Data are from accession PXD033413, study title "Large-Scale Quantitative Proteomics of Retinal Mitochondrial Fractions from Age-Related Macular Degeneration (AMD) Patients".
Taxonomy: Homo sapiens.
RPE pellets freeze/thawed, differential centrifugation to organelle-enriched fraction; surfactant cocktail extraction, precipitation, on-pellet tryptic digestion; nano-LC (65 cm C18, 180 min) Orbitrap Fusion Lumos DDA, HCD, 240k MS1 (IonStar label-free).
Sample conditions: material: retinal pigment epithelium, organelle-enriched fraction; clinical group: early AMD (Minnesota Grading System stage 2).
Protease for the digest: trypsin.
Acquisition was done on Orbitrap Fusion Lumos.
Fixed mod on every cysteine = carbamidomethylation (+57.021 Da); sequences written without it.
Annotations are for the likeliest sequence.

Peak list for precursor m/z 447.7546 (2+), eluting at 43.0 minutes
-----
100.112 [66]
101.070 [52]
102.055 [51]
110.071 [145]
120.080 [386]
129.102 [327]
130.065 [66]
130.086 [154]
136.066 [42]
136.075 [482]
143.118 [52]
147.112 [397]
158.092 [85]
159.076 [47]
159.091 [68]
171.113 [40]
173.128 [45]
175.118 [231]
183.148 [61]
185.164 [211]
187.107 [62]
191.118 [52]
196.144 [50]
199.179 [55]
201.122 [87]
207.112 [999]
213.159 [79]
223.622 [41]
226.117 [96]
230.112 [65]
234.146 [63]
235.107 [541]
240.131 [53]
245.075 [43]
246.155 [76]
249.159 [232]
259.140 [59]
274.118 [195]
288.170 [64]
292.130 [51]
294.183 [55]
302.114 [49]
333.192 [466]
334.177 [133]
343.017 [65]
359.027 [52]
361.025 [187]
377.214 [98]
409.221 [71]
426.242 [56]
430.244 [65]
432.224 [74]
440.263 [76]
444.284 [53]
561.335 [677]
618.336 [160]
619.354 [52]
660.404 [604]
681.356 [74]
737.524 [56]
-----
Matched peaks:
175.118	y1 +R
377.214	y3 +TT
561.335	y5 +IA
660.404	y6 +V
235.107	b2 +SF
334.177	b3 +V
158.092	y1-NH3
259.140	y2-NH3
430.244	y4-H2O
207.112	a2
185.164	int VI-CO
213.159	int VI
120.080	F immonium
Call: SFVIATTR
Estimated probability: 98%
Mods: none
Formula: C40H67N11O12
Mass error: -2.7 ppm
Share of listed intensity explained: 46%
Bond coverage: 4 of 7
From protein: Vacuolar protein sorting-associated protein 18 homolog (VPS18, Q9P253)
Residues: 218-225
Species: Homo sapiens
Order taken from the database: S1-F2, I4-A5